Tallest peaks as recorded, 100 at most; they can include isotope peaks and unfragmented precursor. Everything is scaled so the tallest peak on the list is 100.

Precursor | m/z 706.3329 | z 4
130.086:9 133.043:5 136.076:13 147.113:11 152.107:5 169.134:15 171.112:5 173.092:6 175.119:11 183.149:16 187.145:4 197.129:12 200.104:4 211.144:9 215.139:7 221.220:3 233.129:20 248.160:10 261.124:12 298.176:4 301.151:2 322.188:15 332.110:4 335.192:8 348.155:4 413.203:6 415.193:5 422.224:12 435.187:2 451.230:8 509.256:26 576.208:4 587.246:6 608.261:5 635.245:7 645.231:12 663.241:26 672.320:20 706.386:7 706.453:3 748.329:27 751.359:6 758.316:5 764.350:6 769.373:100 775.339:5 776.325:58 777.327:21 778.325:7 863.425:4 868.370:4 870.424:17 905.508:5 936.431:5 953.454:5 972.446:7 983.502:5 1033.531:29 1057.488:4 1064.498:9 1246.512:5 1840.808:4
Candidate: none found

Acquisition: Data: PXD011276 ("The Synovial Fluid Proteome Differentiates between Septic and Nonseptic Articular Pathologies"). Origin (species): Equus caballus. Sample details: material: synovial fluid; health: osteochondrosis; extract: ProteoMiner low-abundance protein enrichment, on-bead tryptic digest. The protease used was trypsin. Instrument of acquisition: Q Exactive.